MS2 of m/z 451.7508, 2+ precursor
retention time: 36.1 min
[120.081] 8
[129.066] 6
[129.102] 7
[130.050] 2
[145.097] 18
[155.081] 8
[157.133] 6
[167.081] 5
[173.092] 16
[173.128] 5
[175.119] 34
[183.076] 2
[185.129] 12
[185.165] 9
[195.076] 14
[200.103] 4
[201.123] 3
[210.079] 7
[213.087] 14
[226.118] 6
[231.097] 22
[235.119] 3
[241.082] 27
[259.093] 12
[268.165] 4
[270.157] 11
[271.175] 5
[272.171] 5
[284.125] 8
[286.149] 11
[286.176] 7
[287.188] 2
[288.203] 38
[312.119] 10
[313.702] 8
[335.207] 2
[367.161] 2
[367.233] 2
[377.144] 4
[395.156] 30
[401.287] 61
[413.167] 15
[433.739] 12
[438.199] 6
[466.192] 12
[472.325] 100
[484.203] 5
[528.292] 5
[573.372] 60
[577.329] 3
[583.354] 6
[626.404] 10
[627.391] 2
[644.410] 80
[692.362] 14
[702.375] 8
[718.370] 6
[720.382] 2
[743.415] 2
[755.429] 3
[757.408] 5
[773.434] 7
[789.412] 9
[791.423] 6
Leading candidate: EEATALLR
Probability: 99%
Chemical formula: C38H67N11O14; Precursor error: +0.2 ppm; Cleavages seen: 6 of 7; Protein: Centrosomal protein kizuna (KIZ, Q2M2Z5); Residues: 481-488; Taxon: Homo sapiens; Neutral mass: 901.487 Da
Explained peaks: {"175.119": "y1", "288.203": "y2", "401.287": "y3", "472.325": "y4", "573.372": "y5", "287.188": "y5++", "644.410": "y6", "259.093": "b2", "271.175": "y2-NH3", "626.404": "y6-H2O", "313.702": "y6-H2O++", "241.082": "b2-H2O", "312.119": "b3-H2O", "413.167": "b4-H2O", "484.203": "b5-H2O", "231.097": "a2", "145.097": "int(AT-CO)", "155.081": "int(AT-H2O)", "157.133": "int(AL-CO)", "173.092": "int(AT)", "185.129": "int(AL)", "268.165": "int(TAL-H2O)", "286.176": "int(TAL)"}

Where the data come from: The analysed material came from Homo sapiens. Digestion enzyme: trypsin. The technique used to fragment the peptides was HCD.